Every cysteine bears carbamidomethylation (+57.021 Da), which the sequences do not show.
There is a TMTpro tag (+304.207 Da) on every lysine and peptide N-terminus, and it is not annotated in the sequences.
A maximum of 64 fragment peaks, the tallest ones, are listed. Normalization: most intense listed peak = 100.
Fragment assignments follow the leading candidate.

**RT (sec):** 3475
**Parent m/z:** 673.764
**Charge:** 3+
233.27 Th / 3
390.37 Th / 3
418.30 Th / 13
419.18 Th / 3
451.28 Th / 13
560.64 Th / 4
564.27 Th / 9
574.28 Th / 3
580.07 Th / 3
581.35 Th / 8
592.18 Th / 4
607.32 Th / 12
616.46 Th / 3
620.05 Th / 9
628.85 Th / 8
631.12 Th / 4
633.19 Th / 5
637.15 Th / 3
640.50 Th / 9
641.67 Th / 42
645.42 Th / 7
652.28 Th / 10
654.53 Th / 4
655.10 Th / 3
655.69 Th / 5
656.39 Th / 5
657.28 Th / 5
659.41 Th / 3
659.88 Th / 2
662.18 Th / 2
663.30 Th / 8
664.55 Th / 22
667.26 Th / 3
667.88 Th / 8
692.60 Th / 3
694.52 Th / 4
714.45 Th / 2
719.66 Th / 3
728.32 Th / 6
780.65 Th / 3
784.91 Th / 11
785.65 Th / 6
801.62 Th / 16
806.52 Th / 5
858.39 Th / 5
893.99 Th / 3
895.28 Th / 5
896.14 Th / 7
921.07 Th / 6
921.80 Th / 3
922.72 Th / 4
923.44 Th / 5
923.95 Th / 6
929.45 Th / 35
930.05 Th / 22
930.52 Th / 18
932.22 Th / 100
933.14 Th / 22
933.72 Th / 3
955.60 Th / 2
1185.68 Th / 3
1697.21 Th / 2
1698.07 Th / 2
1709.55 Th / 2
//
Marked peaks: a1 at 390.37, b1 at 418.30, b1 M+1 at 419.18, y1 at 451.28, y2 at 564.27, b2 at 581.35, b5++ at 607.32, y5++ at 620.05, y6-H2O++ at 654.53, y6++ at 663.30, b6++ at 664.55, parent-H2O+++ at 667.88, y3 at 692.60, b3 at 694.52, b8++ at 784.91, y8++ at 801.62, y4 at 806.52
Sequence: LYLSKNQLK
Conf.: very high
Close rivals: -
Share of listed intensity explained: 27% | Bonds covered: 8 of 8 | Organism: Mus musculus | Neutral mass: 2018.270 Da | Stretches of unproven order: none

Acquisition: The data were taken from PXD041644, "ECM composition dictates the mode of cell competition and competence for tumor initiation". The sample under study is from Mus musculus. Sample details: material: dermis. The peptides result from digestion with trypsin. Acquisition: CID on Orbitrap Fusion Lumos. Fragment m/z values are accurate only to about 0.5.